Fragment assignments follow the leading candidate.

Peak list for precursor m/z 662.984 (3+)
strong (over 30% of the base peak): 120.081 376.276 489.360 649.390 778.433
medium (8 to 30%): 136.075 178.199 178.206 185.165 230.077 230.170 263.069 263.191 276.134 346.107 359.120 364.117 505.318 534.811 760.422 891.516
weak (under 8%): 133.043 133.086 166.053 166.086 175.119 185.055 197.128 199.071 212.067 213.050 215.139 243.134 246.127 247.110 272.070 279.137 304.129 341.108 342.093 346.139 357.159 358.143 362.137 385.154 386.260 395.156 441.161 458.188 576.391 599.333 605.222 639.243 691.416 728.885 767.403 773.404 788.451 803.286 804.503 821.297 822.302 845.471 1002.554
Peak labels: 376.28: y1; 649.39: y3; 489.36: y2; 778.43: y4; 120.08: imm. F; 230.17: cleaved tag; 230.08: b2; 359.12: b3; 891.52: y5; 263.07: internal M(ox)D; 760.42: y4-H2O; 346.11: internal M(ox)DT-H2O; 364.12: internal M(ox)DT; 276.13: internal FQ; 342.09: b3-NH3; 458.19: b4; 215.14: internal IE-CO; 133.04: imm. C(cam); 605.22: b5; 212.07: b2-H2O; 243.13: internal IE; 821.30: b7; 1002.55: y6-NH3; 247.11: internal VM(ox); 362.14: internal VM(ox)D; 213.05: b2-NH3; 441.16: b4-NH3; 803.29: b7-H2O; 341.11: b3-H2O
Candidate: DNEVM(ox)DTFQIEC(cam)LK(tmt) (prob. 99%)
Chemical formula: C81[13C]4H136N19[15N]O30S2 | Protein match: Mannan-binding lectin serine protease 1 (Masp1, P98064) | Species: Mus musculus

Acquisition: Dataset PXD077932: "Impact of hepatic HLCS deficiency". Sample organism: Mus musculus. Study of how liver-specific loss of the biotin ligase Hlcs, which removes all biotin-dependent carboxylation, changes the liver proteome. Livers of 24 h fasted Hlcs floxed mice injected with eGFP (control) or iCre virus were pooled in one TMT 10-plex set and fractionated into 24 fractions. Sample conditions: run type: fraction series; material: liver; genotype: Hlcs floxed; time: 24 h fasted; tmt mix: eGFP-injected control and iCre-injected Hlcs liver knockout; fraction: 22. Digestion protease: trypsin. Instrument = Orbitrap Fusion Lumos; fragmentation = HCD.